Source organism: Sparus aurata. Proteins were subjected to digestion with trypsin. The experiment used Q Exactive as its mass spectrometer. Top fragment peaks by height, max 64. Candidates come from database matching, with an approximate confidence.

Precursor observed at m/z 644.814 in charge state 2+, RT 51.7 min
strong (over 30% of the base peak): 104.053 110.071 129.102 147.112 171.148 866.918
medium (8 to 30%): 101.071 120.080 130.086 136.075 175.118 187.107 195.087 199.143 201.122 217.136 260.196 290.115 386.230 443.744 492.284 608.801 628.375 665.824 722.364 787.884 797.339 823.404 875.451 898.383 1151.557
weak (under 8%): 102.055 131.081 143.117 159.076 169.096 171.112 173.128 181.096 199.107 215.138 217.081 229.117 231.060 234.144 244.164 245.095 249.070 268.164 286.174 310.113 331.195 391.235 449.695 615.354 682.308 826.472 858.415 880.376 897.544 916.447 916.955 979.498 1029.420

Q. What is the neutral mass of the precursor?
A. 1287.613 Da, from (m/z − 1.00728) × 2.

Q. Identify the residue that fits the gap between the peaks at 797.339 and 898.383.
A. With a residue mass of 101.048, threonine (T) matches the gap of 101.044.

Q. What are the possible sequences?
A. HGDSATLDTMLK
Conf.: near certain

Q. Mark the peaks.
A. {"104.053": "immonium M", "110.071": "immonium H", "129.102": "y1-H2O", "130.086": "y1-NH3", "147.112": "y1", "195.087": "b2", "260.196": "y2", "268.164": "internal-ATL-H2O", "286.174": "internal-ATL", "310.113": "b3", "391.235": "y3", "449.695": "b9²⁺", "492.284": "y4", "682.308": "b7", "797.339": "b8", "875.451": "y8-NH3", "880.376": "b9-H2O", "898.383": "b9", "979.498": "y9", "1029.420": "b10", "1151.557": "y11"}

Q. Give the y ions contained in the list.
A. y1, y2, y3, y4, y9 and y11.

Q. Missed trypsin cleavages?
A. It has none.